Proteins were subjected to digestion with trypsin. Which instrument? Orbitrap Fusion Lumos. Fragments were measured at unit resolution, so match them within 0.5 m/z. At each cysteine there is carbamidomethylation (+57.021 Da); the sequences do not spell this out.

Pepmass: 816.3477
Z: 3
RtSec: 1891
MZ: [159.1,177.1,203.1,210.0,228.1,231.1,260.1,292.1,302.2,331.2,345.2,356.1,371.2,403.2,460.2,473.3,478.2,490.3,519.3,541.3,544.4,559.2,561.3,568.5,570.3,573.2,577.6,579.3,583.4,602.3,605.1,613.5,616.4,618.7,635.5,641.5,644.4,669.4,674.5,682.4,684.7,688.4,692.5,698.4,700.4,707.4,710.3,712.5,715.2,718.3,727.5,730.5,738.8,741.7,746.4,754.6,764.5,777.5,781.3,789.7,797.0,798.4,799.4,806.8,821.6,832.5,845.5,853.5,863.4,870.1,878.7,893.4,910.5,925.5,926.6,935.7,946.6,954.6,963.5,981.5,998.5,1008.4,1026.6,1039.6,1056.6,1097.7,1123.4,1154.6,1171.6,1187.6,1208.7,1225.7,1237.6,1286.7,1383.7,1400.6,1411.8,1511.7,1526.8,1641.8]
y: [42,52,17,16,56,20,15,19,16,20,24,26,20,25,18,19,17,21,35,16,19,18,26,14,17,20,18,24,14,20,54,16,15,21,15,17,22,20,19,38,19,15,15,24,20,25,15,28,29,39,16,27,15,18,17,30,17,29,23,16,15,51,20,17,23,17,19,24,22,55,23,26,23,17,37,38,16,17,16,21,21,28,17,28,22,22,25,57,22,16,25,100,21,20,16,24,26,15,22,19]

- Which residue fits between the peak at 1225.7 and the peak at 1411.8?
  The gap is 186.1, which matches tryptophan (W), residue mass 186.1.

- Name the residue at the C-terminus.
  A, alanine.

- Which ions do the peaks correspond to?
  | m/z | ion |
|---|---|
| 177.1 | y2 +SA |
| 292.1 | y3 +D |
| 478.2 | y5 +EG |
| 579.3 | y6 +T |
| 692.5 | y7 +L |
| 228.1 | b3 +GAV |
| 356.1 | b4 +Q |
| 519.3 | b5 +Y |
| 682.4 | b6 +Y |
| 925.5 | b8 +KD |
| 1039.6 | b9 +N |
| 1154.6 | b10 +D |
| 1225.7 | b11 +A |
| 613.5 | b11^2 |
| 1411.8 | b12 +W |
| 1526.8 | b13 +D |
| 1641.8 | b14 +D |
| 821.6 | b14^2 |
| 878.7 | b15^2 +N |
| 331.2 | y4-18 |
| 460.2 | y5-18 |
| 561.3 | y6-18 |
| 159.1 | imm(W) |

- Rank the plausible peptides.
  GAVQYYKDNDAWDDNLTEGDSA, probability 0.99

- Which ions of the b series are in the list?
  b3, b4, b5, b6, b8, b9, b10, b11, b12, b13, b14 and b15.

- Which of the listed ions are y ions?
  y2, y3, y5, y6 and y7.

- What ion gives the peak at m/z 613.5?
  Identity of m/z 613.5: b11^2 - the first 11 residues (GAVQYYKDNDA), charge 2+.